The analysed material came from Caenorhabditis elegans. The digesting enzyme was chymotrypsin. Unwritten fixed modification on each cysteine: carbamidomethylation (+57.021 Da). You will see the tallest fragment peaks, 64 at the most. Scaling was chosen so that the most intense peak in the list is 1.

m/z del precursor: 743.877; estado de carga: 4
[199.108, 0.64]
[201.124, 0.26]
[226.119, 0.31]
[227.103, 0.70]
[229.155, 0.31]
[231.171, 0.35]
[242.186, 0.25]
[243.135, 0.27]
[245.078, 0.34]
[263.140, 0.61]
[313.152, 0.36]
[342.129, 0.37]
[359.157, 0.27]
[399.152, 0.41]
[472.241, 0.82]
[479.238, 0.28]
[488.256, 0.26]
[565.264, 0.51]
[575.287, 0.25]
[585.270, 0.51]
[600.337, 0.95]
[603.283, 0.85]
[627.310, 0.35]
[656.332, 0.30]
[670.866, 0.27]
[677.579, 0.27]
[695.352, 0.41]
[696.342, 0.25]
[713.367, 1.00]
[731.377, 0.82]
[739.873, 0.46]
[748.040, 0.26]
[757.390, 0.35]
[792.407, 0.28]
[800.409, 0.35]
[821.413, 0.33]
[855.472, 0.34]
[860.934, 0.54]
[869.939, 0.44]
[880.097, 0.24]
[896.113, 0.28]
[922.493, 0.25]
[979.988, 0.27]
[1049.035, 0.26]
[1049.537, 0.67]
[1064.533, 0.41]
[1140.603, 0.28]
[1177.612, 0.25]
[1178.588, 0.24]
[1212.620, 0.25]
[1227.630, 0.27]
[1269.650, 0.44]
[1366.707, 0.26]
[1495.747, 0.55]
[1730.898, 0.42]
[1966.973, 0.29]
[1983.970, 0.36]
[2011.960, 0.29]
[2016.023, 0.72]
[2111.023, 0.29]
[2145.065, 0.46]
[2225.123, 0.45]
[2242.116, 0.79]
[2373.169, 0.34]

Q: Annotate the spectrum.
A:
226.119  b2-H2O
227.103  b2-NH3
231.171  y2
242.186  internal LK
243.135  internal LE
245.078  internal DE
342.129  b3-NH3
359.157  b3
399.152  internal PEGD
472.241  b4
479.238  b8++
488.256  internal DLKM
565.264  b10++
600.337  b5
713.367  b6-H2O
731.377  b6
748.040  y21+++
922.493  y17++
1049.035  b19++
1064.533  y20-NH3++
1177.612  b21++
1178.588  y22-NH3++
1730.898  y16
1966.973  b18-NH3
1983.970  b18
2016.023  y19
2145.065  y20
2225.123  y21-NH3
2242.116  y21
2373.169  y22

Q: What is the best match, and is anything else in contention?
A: KDDLKMPEGDLGNTIREALEKDEGSVL, 0.99